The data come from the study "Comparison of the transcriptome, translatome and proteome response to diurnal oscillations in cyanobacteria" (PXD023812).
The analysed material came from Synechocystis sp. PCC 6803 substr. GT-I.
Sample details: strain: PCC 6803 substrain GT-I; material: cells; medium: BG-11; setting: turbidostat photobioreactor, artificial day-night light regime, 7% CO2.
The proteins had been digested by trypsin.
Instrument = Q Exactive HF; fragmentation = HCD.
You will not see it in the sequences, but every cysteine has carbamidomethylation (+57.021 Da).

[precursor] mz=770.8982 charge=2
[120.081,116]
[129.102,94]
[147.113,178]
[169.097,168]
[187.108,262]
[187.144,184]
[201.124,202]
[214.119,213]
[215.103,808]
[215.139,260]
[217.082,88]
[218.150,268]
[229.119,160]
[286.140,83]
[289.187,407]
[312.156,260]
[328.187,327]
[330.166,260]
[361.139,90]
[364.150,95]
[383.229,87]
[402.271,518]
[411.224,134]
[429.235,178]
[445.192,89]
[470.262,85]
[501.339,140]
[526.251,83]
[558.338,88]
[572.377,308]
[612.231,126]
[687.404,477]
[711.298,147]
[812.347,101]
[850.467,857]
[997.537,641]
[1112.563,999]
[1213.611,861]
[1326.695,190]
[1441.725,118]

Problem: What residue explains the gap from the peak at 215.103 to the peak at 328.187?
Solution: The two peaks differ by 113.084; this matches leucine or isoleucine (L/I), residue mass 113.084.

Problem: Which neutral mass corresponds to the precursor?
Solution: It comes to 1539.782 Da, via (m/z − 1.00728) × 2.

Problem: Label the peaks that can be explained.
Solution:
147.11,y1 +K
218.15,y2 +A
289.19,y3 +A
402.27,y4 +L
501.34,y5 +V
572.38,y6 +A
687.40,y7 +D
850.47,y8 +Y
997.54,y9 +F
1112.56,y10 +D
1213.61,y11 +T
1326.70,y12 +L
1441.73,y13 +N(+0.98)
215.10,b2 +VN(+0.98)
328.19,b3 +L
429.24,b4 +T
129.10,y1-H2O
201.12,y2-NH3
411.22,b4-H2O
526.25,b5-H2O
187.11,a2
187.14,internal LT-CO
215.14,internal LT
217.08,internal TD
229.12,internal N(+0.98)L
286.14,internal DAV
312.16,internal N(+0.98)LT-H2O
330.17,internal N(+0.98)LT
364.15,internal TDF
445.19,internal N(+0.98)LTD
120.08,imm(F)

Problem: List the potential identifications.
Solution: VN(+0.98)LTDFYDAVLAAK
Reliability: high, 98%

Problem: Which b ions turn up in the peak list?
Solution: b2, b3 and b4.

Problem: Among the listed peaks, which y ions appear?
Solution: y1, y2, y3, y4, y5, y6, y7, y8, y9, y10, y11, y12 and y13.

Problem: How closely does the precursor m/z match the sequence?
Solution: The mass error is -0.1 ppm, as the calculated m/z is 770.8983.

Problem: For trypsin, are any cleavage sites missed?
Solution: Zero.